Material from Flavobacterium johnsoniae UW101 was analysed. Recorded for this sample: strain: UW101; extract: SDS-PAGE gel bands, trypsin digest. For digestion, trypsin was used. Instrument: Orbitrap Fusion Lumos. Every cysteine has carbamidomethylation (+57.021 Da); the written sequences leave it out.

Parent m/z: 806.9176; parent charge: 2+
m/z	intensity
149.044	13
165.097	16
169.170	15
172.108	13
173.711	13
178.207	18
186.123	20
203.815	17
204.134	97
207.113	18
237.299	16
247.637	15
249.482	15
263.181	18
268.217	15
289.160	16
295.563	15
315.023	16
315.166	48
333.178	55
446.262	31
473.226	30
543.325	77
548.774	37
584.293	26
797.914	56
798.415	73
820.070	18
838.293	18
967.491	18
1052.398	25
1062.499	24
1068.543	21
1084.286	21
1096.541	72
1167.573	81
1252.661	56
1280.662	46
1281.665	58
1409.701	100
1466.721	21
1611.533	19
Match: none found